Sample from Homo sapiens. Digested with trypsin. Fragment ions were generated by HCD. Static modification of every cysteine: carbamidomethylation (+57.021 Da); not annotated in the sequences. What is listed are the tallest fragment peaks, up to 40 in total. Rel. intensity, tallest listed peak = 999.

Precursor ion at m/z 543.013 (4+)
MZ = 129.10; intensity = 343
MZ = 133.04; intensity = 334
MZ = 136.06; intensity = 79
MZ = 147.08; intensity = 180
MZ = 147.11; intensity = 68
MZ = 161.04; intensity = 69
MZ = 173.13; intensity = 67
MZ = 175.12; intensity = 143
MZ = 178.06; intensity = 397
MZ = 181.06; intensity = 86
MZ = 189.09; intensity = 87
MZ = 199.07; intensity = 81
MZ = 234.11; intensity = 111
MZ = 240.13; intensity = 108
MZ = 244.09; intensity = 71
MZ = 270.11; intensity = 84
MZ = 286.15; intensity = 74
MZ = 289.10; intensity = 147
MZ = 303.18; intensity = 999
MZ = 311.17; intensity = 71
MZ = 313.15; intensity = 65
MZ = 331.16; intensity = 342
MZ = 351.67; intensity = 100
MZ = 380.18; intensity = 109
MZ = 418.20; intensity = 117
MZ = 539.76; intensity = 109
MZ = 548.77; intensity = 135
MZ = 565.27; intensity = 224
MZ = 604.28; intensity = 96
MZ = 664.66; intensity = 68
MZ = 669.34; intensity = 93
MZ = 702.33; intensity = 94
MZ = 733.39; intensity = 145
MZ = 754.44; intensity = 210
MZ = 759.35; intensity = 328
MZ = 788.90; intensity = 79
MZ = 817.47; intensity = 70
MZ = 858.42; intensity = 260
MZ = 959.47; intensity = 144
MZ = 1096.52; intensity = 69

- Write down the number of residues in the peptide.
  The peptide has 18 residues.

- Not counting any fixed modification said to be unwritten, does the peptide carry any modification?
  The answer is no.

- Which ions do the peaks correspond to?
  y(1) +R	175.12
y(2) +Q	303.18
y(3) +D	418.20
y(4) +F	565.27
y(5) +H	702.33
y(5)^2+	351.67
y(6) +G	759.35
y(6)^2+	380.18
y(7) +V	858.42
y(8) +T	959.47
y(9) +H	1096.52
y(9)^2+	548.77
y(11)^2+ +LQ	669.34
y(12)^2+ +K	733.39
b(2) +CQ	289.10
y(2)-NH3	286.15
y(9)-H2O^2+	539.76
y(10)-NH3^2+	604.28
y(13)-NH3^2+	788.90
a(1)	133.04
int QD	244.09

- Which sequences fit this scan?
  1. CQDTAQKLQHTVGHFDQR | near certain

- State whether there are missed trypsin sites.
  1 (after K7).

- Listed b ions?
  b2.

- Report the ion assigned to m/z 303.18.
  m/z 303.18, ion y(2), the last 2 residues (QR), charge 1+.

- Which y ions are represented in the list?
  y1, y2, y3, y4, y5, y6, y7, y8, y9, y11 and y12.